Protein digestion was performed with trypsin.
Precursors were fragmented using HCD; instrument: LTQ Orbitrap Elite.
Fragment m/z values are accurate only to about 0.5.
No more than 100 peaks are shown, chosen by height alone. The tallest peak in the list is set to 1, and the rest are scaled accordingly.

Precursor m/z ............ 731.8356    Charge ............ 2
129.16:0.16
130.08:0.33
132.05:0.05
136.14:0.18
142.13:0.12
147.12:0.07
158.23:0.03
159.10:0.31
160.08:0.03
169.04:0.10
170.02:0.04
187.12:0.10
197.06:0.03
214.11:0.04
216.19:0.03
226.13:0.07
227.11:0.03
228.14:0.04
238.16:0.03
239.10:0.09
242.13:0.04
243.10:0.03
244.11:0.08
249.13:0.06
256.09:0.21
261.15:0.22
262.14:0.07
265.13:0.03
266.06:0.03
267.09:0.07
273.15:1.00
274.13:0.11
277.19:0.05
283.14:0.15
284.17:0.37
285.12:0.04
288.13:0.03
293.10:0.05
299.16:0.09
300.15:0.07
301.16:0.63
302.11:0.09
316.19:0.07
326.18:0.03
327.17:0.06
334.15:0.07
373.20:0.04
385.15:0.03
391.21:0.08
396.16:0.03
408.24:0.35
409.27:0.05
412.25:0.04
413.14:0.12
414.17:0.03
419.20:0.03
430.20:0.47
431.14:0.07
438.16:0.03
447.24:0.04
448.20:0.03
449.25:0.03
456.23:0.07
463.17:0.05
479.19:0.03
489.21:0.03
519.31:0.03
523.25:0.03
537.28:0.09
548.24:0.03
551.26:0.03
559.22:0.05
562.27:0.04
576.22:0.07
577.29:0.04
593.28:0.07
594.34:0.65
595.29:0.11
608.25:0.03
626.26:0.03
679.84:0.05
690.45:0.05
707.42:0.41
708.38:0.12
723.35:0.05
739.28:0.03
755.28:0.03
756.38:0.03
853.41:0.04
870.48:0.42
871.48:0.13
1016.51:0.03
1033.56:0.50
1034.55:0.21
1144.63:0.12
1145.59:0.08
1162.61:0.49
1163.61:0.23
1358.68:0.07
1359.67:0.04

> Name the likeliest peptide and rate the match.
NWEYYIGEFNK [very strong, 99%]

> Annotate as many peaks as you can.
a2 273.15, y5 594.34, b2 301.16, y8 1033.56, y9 1162.61, b3 430.20, y7 870.48, y6 707.42, b2-NH3 284.17, y3 408.24, y1-NH3 130.08, imm W 159.10, y9 M+1 1163.61, y2 261.15, y8 M+1 1034.55, imm Y 136.14, y1-H2O 129.16, b2-H2O 283.14, y7 M+1 871.48, y9-H2O 1144.63, y6 M+1 708.38, b3-NH3 413.14, y5 M+1 595.29, y4 537.28, y3-NH3 391.21, y2-NH3 244.11, b3 M+1 431.14, y1 147.12, b4 593.28, y3 M+1 409.27, y6-NH3 690.45, b3-H2O 412.25, y7-NH3 853.41, b5-NH3 739.28, y4-H2O 519.31, b3-NH3 M+1 414.17, y8-NH3 1016.51, b5 756.38

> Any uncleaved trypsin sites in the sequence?
No missed cleavages.